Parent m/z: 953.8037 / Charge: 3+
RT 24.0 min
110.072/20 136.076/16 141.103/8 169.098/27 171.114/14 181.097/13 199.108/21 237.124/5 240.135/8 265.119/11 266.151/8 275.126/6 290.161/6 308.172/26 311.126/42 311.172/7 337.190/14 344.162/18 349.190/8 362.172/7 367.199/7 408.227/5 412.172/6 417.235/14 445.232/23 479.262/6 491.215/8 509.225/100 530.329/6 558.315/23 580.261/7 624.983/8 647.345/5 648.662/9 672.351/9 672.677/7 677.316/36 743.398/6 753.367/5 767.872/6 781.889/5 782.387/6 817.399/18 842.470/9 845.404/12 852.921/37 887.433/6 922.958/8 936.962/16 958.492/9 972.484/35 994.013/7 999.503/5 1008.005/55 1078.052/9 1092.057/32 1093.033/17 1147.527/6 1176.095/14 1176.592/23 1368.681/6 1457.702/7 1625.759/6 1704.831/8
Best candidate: AVHHLGGAVSSSQHHGAAPAAAPAPAPTYE [very high, 99%]
Error: +1.5 ppm | Matched intensity: 87% | Cleavages seen: 20 of 29 | From protein: GRAM domain-containing protein (CFC21_016691, A0A9R1KQ00) | Protein positions: 426-455 | Protein's organism: Triticum aestivum | Neutral mass: 2858.389 Da
Peak annotations:
m/z 311.126: y2
m/z 412.172: y3
m/z 509.225: y4
m/z 580.261: y5
m/z 677.316: y6
m/z 845.404: y8
m/z 171.114: b2
m/z 308.172: b3
m/z 445.232: b4
m/z 558.315: b5
m/z 672.351: b7
m/z 743.398: b8
m/z 842.470: b9
m/z 1368.681: b14
m/z 753.367: b15++
m/z 781.889: b16++
m/z 817.399: b17++
m/z 1704.831: b18
m/z 852.921: b18++
m/z 936.962: b20++
m/z 972.484: b21++
m/z 1008.005: b22++
m/z 1092.057: b24++
m/z 1176.095: b26++
m/z 491.215: y4-H2O
m/z 290.161: b3-H2O
m/z 999.503: b22-NH3++
m/z 417.235: a4
m/z 141.103: int(AP-CO)
m/z 169.098: int(AP)
m/z 181.097: int(PT-H2O)
m/z 199.108: int(PT)
m/z 237.124: int(TY-CO)
m/z 240.135: int(AAP)
m/z 265.119: int(TY)
m/z 266.151: int(PAP)
m/z 275.126: int(HH)
m/z 311.172: int(AAPA)
m/z 337.190: int(APAP)
m/z 344.162: int(PTY-H2O)
m/z 362.172: int(PTY)
m/z 367.199: int(PAPT)
m/z 408.227: int(PAAAP)
m/z 479.262: int(PAAAPA)
m/z 110.072: immonium H
m/z 136.076: immonium Y
m/z 782.387: b16++ iso1
m/z 1176.592: b26++ iso1

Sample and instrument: Organism of origin: Triticum aestivum. Sample conditions: material: protoplasts; genotype: transient expression of TaSGT1-GFP; treatment: bait TaSGT1-GFP; time: 16 h after transfection; extract: immunoprecipitation eluate. Protease used: trypsin. The data were collected using HCD fragmentation.